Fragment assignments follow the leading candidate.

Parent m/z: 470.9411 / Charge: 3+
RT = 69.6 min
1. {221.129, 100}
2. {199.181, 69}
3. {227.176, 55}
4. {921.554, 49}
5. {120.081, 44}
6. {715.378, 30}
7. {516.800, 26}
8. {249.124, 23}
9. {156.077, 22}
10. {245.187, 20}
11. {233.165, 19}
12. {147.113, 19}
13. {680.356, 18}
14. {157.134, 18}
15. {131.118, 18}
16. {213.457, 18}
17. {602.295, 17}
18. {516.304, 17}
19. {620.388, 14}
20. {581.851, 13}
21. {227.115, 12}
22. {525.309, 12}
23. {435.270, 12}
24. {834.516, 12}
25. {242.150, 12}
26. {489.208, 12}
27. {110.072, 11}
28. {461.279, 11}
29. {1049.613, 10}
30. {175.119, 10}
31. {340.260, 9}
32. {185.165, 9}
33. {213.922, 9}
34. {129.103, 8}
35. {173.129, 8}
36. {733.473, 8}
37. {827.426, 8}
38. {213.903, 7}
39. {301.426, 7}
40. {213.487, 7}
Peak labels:
175.119 y1 +R
435.270 y3 +FL
620.388 y4 +K(cam)
733.473 y5 +I
834.516 y6 +T
921.554 y7 +S
461.279 y7^2+
1049.613 y8 +Q
525.309 y8^2+
581.851 y9^2+ +I
249.124 b2 +TF
516.304 y8-H2O^2+
516.800 y8-NH3^2+
221.129 a2
242.150 int(IQ)
120.081 immonium F
Possible peptides:
* TFIQSTIK(cam)FLR, high
Share of listed intensity explained: 46% | Cleavages seen: 8 of 10 | Protein: Chitinase, acidic.3 isoform X1 (chia.3, A0AC58GPZ0) | Position in protein: 118-128 | Precursor neutral mass: 1409.801 Da

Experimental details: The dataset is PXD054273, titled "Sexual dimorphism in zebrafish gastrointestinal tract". Taxonomy: Danio rerio. Sample details: material: gastrointestinal tract. The digest was prepared with trypsin. Spectra were acquired by HCD fragmentation; the instrument was Q Exactive HF.